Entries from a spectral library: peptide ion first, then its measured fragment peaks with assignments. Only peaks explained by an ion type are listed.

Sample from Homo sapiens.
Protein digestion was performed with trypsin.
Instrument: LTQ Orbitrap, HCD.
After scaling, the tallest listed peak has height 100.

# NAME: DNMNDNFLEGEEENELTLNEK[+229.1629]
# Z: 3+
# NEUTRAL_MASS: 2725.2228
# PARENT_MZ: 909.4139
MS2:
{102.0544, 3} imm. E
{187.0710, 5} int. EG
{187.1433, 7} int. LT-28
{215.1393, 7} int. LT
{226.0818, 7} int. EN-18
{230.0772, 37} b2
{230.1695, 19} tag ion
{244.0921, 8} int. EN
{361.1164, 8} b3
{376.2750, 58} y1
{487.3053, 5} y2-18
{502.1760, 5} int. EEEN
{505.3180, 54} y2
{602.3307, 7} y3-17
{619.3594, 100} y3
{715.4188, 6} y4-17
{732.4429, 54} y4
{816.4683, 5} y5-17
{833.4907, 78} y5
{834.2698, 6} b7-17
{851.2988, 6} b7
{946.5761, 16} y6
{1537.5684, 5} b13
Est. probability: 0.99

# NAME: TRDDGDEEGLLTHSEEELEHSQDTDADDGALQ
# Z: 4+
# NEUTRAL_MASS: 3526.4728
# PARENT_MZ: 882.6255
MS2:
{101.0705, 6} imm. Q
{102.0547, 8} imm. E
{110.0712, 25} imm. H
{147.0763, 100} y1
{187.0713, 9} int. EG
{243.1337, 8} y2-17
{244.0928, 11} int. QD
{260.1603, 47} y2
{488.2121, 20} b4
{660.2574, 22} b6
{711.3159, 8} b13-18^2+
{720.3186, 8} b13^2+
{763.8376, 11} b14^2+
{789.2971, 8} b7
{828.3615, 9} b15^2+
{836.6954, 6} b22^3+
{875.0396, 14} b23^3+
{892.8829, 8} b16^2+
{918.3442, 11} b8
{947.0621, 32} b25^3+
{957.4030, 22} b17^2+
{970.7414, 6} b26^3+
{975.3658, 20} b9
{1009.0851, 12} b27^3+
{1013.9443, 11} b18^2+
{1047.4238, 14} b28^3+
{1066.4291, 21} b29^3+
{1078.4629, 19} b19^2+
{1088.4493, 21} b10
{1146.9899, 9} b20^2+
{1201.5295, 14} b11
{1284.5651, 6} b12-18
{1302.5790, 15} b12
Est. probability: 0.99

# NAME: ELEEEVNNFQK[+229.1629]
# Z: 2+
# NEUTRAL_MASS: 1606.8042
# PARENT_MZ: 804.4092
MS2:
{102.0543, 43} a1
{120.0805, 57} imm. F
{215.1387, 53} a2
{225.1224, 15} b2-18
{230.1695, 63} tag ion
{243.1332, 27} b2
{354.1647, 14} b3-18
{358.1600, 10} int. EEV
{370.1232, 12} int. EEE-18
{372.1766, 9} b3
{376.2754, 100} y1
{388.1335, 10} int. EEE
{504.3337, 75} y2
{651.3987, 48} y3
{765.4456, 45} y4
{862.4586, 14} y5-17
{879.4873, 92} y5
{978.5626, 48} y6
{1107.5968, 9} y7
Est. probability: 0.99